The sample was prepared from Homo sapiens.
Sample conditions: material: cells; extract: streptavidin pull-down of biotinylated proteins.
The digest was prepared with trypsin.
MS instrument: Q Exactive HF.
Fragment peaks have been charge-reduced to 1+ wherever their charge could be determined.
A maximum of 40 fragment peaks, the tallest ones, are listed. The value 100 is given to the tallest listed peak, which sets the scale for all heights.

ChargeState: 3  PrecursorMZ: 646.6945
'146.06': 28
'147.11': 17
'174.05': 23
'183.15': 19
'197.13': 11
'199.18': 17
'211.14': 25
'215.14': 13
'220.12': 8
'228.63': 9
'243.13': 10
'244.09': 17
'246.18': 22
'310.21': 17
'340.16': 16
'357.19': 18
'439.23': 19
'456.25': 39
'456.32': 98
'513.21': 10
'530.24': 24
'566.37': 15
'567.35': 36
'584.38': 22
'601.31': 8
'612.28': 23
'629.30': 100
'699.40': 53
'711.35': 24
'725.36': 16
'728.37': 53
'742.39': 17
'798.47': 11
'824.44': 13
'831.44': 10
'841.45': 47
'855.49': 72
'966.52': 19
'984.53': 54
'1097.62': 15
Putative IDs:
1. VPAGNW[+3.9949]VLIEGVDQPIVK (0.90)
Molecular formula: C89H144N22O26; Monoisotopic mass: 1937.0622 Da; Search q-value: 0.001; From protein: 116 kDa U5 small nuclear ribonucleoprotein component (EFTUD2, Q15029); Residues: 544-561; Taxon: Homo sapiens
Fragment matches:
147.11 y1
246.18 y2
456.32 y4
584.38 y5
699.40 y6
798.47 y7
855.49 y8
984.53 y9
1097.62 y10
197.13 b2
439.23 b5
629.30 b6
728.37 b7
841.45 b8
567.35 y5-NH3
966.52 y9-H2O
612.28 b6-NH3
711.35 b7-NH3
824.44 b8-NH3
601.31 a6
183.15 internal-PI-CO
211.14 internal-PI
215.14 internal-IE-CO
243.13 internal-IE
244.09 internal-DQ
310.21 internal-PIV
340.16 internal-PAGN
530.24 internal-PAGNW[+3.9949]